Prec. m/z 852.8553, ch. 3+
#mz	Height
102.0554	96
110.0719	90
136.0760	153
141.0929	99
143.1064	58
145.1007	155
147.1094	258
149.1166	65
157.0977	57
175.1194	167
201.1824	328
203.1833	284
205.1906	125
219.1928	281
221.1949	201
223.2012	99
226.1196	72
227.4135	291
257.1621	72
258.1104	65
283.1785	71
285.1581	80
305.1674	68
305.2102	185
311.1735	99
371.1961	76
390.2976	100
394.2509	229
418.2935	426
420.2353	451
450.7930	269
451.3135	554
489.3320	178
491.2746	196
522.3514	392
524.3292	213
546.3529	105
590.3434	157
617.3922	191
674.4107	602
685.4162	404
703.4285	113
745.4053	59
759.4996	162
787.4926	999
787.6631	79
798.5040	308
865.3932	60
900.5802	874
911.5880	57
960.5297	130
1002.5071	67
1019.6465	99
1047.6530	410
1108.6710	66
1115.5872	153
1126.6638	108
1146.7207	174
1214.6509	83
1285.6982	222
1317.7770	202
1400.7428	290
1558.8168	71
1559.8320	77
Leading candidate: (+304.21)-IAGAGILFVGGGIGGTILYAK(+304.21)
P(correct): 0.90
Modified residues: an iTRAQ 8-plex tag on the N-terminus and an iTRAQ 8-plex tag on K21; Formula: C106[13C]14H198N28[15N]2O30; Theoretical neutral mass: 2555.5301 Da; Precursor mass error: +5.5 ppm; Intensity explained: 53%; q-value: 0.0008; From protein: MICOS complex subunit MIC60 (IMMT, A0A452G707); Residues: 105-125; Organism: Capra hircus
Ions assigned:
136.0760 imm Y
157.0977 internal-VG
305.2102 tag ion
390.2976 a1
418.2935 b1
451.3135 y1
489.3320 b2
522.3514 y2
546.3529 b3
617.3922 b4
674.4107 b5
685.4162 y3
759.4996 a6
787.4926 b6
798.5040 y4
900.5802 b7
911.5880 y5
1019.6465 a8
1047.6530 b8
1108.6710 y8-H2O
1126.6638 y8
1146.7207 b9
1317.7770 b12

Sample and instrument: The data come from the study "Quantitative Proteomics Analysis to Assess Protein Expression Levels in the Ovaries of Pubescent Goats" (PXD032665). Sample organism: Capra hircus. Sample conditions: strain: Anhui white goat; material: ovary; itraq mix: prepubertal and pubertal ovaries. Proteins were cut into peptides with trypsin. MS/MS acquired on Q Exactive HF.